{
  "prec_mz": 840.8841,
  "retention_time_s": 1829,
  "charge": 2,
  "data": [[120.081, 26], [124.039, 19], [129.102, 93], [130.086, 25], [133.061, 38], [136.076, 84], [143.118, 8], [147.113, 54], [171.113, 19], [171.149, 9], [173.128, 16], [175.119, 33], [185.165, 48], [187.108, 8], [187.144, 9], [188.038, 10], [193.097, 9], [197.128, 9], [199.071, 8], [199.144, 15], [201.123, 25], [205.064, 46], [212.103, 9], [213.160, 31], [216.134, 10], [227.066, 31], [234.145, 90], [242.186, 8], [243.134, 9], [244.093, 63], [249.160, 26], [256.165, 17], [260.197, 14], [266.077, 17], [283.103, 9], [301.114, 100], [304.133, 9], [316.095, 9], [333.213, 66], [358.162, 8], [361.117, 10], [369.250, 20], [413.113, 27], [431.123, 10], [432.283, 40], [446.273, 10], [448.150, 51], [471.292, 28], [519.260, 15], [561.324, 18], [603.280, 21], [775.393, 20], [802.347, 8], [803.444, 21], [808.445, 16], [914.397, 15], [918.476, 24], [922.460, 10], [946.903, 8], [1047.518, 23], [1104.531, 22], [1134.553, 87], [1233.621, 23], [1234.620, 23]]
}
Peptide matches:
- DQGM[Oxidation]VSEDELEVVSK | 99%
Elemental formula: C68H113N17O30S
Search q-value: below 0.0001
Observed mass: 1679.754 Da
Order not shown by the fragments: D1-Q2, E9-L10
Peak assignments:
| m/z | ion |
|---|---|
| 147.113 | y1 |
| 234.145 | y2 |
| 333.213 | y3 |
| 432.283 | y4 |
| 561.324 | y5 |
| 803.444 | y7 |
| 918.476 | y8 |
| 1047.518 | y9 |
| 1134.553 | y10 |
| 1233.621 | y11 |
| 244.093 | b2 |
| 301.114 | b3 |
| 448.150 | b4 |
| 129.102 | y1-H2O |
| 130.086 | y1-NH3 |
| 216.134 | y2-H2O |
| 227.066 | b2-NH3 |
| 283.103 | b3-H2O |
| 431.123 | b4-NH3 |
| 171.149 | internal VV-CO |
| 187.108 | internal VS |
| 199.144 | internal VV |
| 205.064 | internal GM[Oxidation] |
| 243.134 | internal EL |
| 304.133 | internal GM[Oxidation]V |
| 358.162 | internal DEL |
| 1234.620 | y11 isotope |

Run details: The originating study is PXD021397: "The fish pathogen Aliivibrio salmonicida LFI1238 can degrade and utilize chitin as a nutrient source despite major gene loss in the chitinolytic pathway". Organism(s): Aliivibrio salmonicida LFI1238. The sample: strain: LFI1238; medium: minimal medium with 1% beta-chitin as sole carbon source; time: mid-exponential phase. The protease here was trypsin. Which instrument and fragmentation? Q Exactive and HCD.